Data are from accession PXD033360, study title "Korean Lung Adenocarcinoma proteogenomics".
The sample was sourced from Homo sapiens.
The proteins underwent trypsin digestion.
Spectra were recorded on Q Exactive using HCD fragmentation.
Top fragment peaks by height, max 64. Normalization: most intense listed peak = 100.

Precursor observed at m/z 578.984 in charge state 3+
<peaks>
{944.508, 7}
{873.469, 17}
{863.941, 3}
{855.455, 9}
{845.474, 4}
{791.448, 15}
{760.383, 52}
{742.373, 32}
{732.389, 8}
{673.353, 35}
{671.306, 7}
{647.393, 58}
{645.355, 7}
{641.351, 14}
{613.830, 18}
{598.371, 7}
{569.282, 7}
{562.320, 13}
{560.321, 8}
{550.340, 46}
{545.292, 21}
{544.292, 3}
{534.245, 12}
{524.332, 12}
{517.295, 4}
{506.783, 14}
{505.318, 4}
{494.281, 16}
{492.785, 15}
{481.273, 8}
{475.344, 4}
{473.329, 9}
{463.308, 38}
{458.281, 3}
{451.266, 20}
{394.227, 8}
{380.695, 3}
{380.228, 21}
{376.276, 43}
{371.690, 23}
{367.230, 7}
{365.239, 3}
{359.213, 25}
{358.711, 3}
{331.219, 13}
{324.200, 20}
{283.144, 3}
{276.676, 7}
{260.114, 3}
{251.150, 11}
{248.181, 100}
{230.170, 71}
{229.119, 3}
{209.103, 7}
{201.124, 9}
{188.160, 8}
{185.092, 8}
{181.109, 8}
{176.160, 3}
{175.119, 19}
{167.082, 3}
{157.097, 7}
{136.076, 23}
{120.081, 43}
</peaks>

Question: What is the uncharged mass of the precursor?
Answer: Computed: 1733.930 Da. Method: (m/z − 1.00728) × 3.

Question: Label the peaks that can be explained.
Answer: 376.276 = y1 +K(+229.16) | 463.308 = y2 +S | 550.340 = y3 +S | 647.393 = y4 +P | 324.200 = y4^2+ | 791.448 = y6 +GS | 359.213 = b1 +(+229.16)-E | 545.292 = b2 +W | 673.353 = b3 +Q | 760.383 = b4 +S | 873.469 = b5 +L | 944.508 = b6 +A | 358.711 = y5-H2O^2+ | 742.373 = b4-H2O | 855.455 = b5-H2O | 331.219 = a1 | 517.295 = a2 | 645.355 = a3 | 732.389 = a4 | 845.474 = a5 | 157.097 = int. SP-CO | 167.082 = int. SP-H2O | 185.092 = int. SP | 201.124 = int. SL | 230.170 = intact tag

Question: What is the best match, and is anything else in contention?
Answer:
1. (+229.16)-EWQSLAGSPSSK(+229.16) - almost certain

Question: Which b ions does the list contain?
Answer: b1, b2, b3, b4, b5 and b6.

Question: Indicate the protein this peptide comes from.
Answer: Peroxisomal bifunctional enzyme (EHHADH, Q08426), residues 711 to 722.